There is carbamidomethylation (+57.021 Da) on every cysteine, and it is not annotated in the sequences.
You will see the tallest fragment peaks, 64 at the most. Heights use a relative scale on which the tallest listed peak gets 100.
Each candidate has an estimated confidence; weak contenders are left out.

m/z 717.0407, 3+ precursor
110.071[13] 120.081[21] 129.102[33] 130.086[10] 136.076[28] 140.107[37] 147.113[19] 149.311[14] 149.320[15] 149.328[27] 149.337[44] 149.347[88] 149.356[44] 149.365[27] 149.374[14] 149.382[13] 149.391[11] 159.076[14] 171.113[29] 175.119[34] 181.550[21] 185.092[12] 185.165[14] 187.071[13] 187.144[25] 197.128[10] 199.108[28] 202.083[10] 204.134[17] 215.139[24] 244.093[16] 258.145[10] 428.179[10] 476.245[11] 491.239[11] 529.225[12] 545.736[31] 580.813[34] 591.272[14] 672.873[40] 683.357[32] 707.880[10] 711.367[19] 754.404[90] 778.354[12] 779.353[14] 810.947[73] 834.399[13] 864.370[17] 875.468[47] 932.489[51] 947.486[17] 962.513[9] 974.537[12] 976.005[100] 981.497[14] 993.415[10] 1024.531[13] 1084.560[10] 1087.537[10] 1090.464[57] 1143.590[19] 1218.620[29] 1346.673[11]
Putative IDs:
1) TPSNELYK[Propionyl]PLRAEGTNFR: fairly confident, 90%
Elemental formula: C95H149N27O30 | Calculated mass: 2148.0964 Da | Error: +1.8 ppm | Matched intensity: 48% | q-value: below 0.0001 | Source protein: Programmed cell death 6-interacting protein (PDCD6IP, Q8WUM4) | Residues: 479-496 | Taxon: Homo sapiens | Observed mass: 2148.100 Da
Fragment ions: 976.005 (y16(2+)), 754.404 (y12(2+)), 810.947 (y13(2+)), 932.489 (y15(2+)), 875.468 (y14(2+)), 672.873 (y11(2+)), 175.119 (y1), 580.813 (y10(2+)), 683.357 (y17(3+)), 171.113 (a2), 199.108 (b2), 136.076 (imm. Y), 120.081 (imm. F), 711.367 (precursor-NH3(3+)), 1143.590 (y10-NH3), 244.093 (int(NE)), 159.076 (int(GT)), 1024.531 (y17(2+)), 187.071 (int(EG)), 185.092 (int(PS)), 529.225 (b5), 428.179 (int(PSNE)), 202.083 (int(SN)), 258.145 (a3)

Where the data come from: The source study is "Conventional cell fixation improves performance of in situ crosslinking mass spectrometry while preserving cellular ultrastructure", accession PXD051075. Species in the dataset: Escherichia coli and Homo sapiens. Experimental condition: strain: A549; material: cells; treatment: no fixation; dose: 1 mM labeling reagent; time: 30 min labeling; medium: Ham's F-12K with 10% FBS. Cleavage enzyme: trypsin. The measurements used Orbitrap Eclipse as the mass spectrometer and HCD for fragmentation.